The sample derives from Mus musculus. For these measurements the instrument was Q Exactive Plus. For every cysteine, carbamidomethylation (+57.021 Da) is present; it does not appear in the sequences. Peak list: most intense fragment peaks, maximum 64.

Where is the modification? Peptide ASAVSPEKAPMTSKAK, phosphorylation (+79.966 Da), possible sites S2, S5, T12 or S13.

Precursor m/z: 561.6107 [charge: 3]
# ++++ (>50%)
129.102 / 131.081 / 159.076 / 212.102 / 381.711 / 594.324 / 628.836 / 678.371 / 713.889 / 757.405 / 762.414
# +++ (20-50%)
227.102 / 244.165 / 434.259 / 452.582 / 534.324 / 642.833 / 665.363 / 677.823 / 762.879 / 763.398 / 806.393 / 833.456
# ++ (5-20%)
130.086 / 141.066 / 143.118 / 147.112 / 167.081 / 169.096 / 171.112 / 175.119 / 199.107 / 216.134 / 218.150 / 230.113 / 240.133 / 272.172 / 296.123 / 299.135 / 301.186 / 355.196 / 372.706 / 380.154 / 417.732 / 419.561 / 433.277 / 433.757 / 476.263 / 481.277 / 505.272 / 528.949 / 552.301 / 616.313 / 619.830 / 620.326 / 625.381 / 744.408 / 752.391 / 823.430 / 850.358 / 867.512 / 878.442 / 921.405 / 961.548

Answer: S5 (ASAVS(+79.97)PEKAPMTSKAK). S5, not S2, is consistent with b2 at 159.076, y12++ at 677.823 and y14++ at 762.879. The ions y7++ at 381.711, y11++ at 594.324 and y7 at 762.414 fit S5 and not T12. The ion evidence from y7++ at 381.711, y11++ at 594.324 and y7 at 762.414 matches a modified S5 and not a modification on S13.

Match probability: 0.99
Identified fragments: 147.11 -> y1, 218.15 -> y2, 433.28 -> y4, 534.32 -> y5, 665.36 -> y6, 762.41 -> y7, 381.71 -> y7++, 833.46 -> y8, 961.55 -> y9, 481.28 -> y9++, 594.32 -> y11++, 677.82 -> y12++, 762.88 -> y14++, 806.39 -> y15++, 159.08 -> b2, 230.11 -> b3, 921.41 -> b9, 129.10 -> y1-H2O, 130.09 -> y1-NH3, 744.41 -> y7-H2O, 372.71 -> y7-H2O++, 628.84 -> y12-H3PO4++, 678.37 -> y13-H3PO4++, 713.89 -> y14-H3PO4++, 757.41 -> y15-H3PO4++, 141.07 -> b2-H2O, 212.10 -> b3-H2O, 752.39 -> b8-H3PO4, 823.43 -> b9-H3PO4, 131.08 -> a2, 528.95 -> parent-H3PO4+++, 143.12 -> int. AV-CO, 169.10 -> int. AP, 171.11 -> int. AV, 199.11 -> int. PE-CO, 216.13 -> int. SK, 227.10 -> int. PE, 355.20 -> int. PEK, 616.31 -> int. PMTSKA